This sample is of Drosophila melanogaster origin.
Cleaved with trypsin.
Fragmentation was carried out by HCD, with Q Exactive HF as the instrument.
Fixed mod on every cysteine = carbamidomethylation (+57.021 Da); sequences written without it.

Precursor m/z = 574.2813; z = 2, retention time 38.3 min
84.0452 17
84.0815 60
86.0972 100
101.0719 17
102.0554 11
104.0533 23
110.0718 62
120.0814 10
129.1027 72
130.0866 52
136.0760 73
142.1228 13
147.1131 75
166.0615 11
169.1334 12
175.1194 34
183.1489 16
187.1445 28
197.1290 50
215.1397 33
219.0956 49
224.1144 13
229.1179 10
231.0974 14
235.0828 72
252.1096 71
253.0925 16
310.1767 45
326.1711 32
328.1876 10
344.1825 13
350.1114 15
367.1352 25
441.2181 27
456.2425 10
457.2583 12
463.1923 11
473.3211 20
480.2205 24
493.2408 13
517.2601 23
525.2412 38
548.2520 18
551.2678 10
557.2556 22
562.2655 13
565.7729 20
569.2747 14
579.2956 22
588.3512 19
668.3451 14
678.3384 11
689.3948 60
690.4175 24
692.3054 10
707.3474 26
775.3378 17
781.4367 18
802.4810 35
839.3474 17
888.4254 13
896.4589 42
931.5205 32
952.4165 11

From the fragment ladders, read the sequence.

The 2+ precursor at m/z 574.2813 corresponds to a neutral mass of 1146.548 Da.

y ladder (C-terminus first), start = water + proton (19.018):
y1 147.1131: +128.0953 = K
y2 310.1767: +163.0636 = Y
y3 441.2181: +131.0414 = M
y4 569.2747: +128.0566 = Q
y5 668.3451: +99.0704 = V
y6 781.4367: +113.0916 = L/I
y7 896.4589: +115.0222 = D
Final y -> MH+: 251.10 = possibly H + N

b series, read from the N-terminus, beginning at a proton (1.007):
b2 252.1096: +251.1023 = possibly H + N
b3 367.1352: +115.0256 = D
b4 480.2205: +113.0853 = L/I
b5 579.2956: +99.0751 = V
b6 707.3474: +128.0518 = Q
End of the b ladder to MH+ - H2O: 422.20 = a gap that this step does not resolve

Sequence with mass gaps: [gap 251.1023]DLVQMYK. L is written for L/I.

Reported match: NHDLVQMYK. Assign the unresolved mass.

The gap of 251.1023 is NH, calculated 251.102.
Whole peptide: calculated 1146.549 Da, measured 1146.548.

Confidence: 0.99
Ions assigned: [(86.0972, "Imm-L/I"), (147.1131, "y1"), (136.0760, "Imm-Y"), (129.1027, "y1-H2O"), (235.0828, "b2-NH3"), (252.1096, "b2"), (110.0718, "Imm-H"), (84.0815, "Imm-K-NH3"), (130.0866, "y1-NH3"), (310.1767, "y2"), (896.4589, "y7"), (441.2181, "y3"), (707.3474, "b6"), (367.1352, "b3"), (480.2205, "b4"), (104.0533, "Imm-M"), (517.2601, "y8^2"), (579.2956, "b5"), (565.7729, "precursor-NH3^2"), (781.4367, "y6"), (84.0452, "Imm-Q-NH3"), (101.0719, "Imm-Q"), (253.0925, "internal-HD"), (350.1114, "b3-NH3"), (668.3451, "y5"), (569.2747, "y4"), (224.1144, "a2"), (562.2655, "b5-NH3"), (463.1923, "b4-NH3"), (456.2425, "internal-DLVQ"), (229.1179, "internal-DL"), (328.1876, "internal-DLV"), (551.2678, "y4-H2O")]